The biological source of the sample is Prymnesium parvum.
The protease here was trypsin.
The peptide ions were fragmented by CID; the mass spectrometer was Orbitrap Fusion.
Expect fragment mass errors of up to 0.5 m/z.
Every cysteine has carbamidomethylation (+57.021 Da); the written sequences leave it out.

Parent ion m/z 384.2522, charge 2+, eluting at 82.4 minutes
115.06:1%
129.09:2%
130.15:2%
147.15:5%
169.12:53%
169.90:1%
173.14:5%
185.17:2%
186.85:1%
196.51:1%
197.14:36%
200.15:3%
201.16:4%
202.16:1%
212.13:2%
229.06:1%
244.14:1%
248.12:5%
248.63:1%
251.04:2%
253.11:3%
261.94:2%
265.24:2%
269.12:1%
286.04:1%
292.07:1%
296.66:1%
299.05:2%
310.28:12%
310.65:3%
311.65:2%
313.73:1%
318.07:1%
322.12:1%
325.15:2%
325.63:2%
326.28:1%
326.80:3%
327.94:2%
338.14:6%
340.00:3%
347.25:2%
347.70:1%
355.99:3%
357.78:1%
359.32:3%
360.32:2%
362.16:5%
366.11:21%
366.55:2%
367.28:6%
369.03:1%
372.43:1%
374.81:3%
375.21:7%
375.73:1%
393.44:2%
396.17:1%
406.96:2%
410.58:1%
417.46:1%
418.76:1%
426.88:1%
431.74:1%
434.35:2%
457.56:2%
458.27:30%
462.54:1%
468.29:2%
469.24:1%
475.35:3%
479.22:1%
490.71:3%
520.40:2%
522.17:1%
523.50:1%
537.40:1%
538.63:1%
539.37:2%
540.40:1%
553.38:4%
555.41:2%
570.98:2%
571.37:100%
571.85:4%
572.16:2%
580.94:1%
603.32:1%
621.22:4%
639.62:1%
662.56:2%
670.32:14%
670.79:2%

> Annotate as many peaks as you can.
147.15 -> y1+ | 248.12 -> y2+ | 458.27 -> y4+ | 571.37 -> y5+ | 670.32 -> y6+ | 197.14 -> b2+ | 310.28 -> b3+ | 129.09 -> y1-H2O+ | 553.38 -> y5-H2O+ | 169.12 -> a2+

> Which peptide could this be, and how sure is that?
1) PVLPITK	99%

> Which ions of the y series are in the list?
y1, y2, y4, y5 and y6.